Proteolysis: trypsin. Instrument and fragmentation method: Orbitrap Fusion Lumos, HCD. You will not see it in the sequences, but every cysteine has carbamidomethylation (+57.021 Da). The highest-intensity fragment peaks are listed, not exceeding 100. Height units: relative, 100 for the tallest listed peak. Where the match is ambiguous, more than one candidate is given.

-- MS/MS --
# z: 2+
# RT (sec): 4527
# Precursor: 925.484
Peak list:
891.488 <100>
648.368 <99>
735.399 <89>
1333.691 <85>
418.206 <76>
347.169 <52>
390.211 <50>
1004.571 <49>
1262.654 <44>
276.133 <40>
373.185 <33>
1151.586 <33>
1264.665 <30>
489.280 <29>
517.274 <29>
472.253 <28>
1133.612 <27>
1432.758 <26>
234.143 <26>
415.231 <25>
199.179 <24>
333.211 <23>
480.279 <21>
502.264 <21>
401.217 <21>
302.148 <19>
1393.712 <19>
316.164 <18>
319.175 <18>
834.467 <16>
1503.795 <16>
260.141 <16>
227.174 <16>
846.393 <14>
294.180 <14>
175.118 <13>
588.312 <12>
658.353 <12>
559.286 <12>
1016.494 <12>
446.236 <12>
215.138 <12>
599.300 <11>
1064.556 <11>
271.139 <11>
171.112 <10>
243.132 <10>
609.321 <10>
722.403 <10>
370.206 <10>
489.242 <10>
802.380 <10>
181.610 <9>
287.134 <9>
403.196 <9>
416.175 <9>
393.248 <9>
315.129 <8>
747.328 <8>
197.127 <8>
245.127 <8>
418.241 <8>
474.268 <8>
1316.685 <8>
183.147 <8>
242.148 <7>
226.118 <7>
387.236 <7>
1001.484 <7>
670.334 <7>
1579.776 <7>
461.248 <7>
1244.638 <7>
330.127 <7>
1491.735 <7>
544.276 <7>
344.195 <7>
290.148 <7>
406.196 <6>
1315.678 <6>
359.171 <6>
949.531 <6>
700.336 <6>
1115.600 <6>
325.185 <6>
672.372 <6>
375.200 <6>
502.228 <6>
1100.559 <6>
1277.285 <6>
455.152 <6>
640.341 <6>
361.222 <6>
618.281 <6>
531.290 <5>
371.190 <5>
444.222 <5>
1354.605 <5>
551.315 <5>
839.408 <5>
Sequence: AGFAAVAEELGVSPAFVSK - high
Modified residues: none; Monoisotopic mass: 1848.9622 Da; Intensity explained: 63%; Bonds covered: 15 of 18; Order taken from the database: A1-F3, S18-K19
Matched peaks: 891.49 is y9; 648.37 is y6; 735.40 is y7; 1333.69 is y13; 418.21 is b5; 347.17 is b4; 390.21 is a5; 1004.57 is y10; 1262.65 is y12; 276.13 is b3; 489.28 is a6; 517.27 is b6; 1133.61 is y11; 1432.76 is y14; 234.14 is y2; 415.23 is internal PAFV; 333.21 is y3; 480.28 is y4; 502.26 is internal PAFVS; 316.16 is internal PAF; 319.18 is a4; 834.47 is y8; 1503.80 is y15; 846.39 is b9; 588.31 is b7; 1016.49 is b11; 215.14 is internal EL-CO; 171.11 is internal AV; 243.13 is internal EL; 403.20 is internal SPAF; 1316.69 is y13-H2O M+1; 242.15 is internal AAV; 1244.64 is y12-H2O; 330.13 is internal AEE; 290.15 is internal FAA; 1315.68 is y13-H2O; 1115.60 is y11-H2O; 371.19 is internal AVAE; 551.32 is y5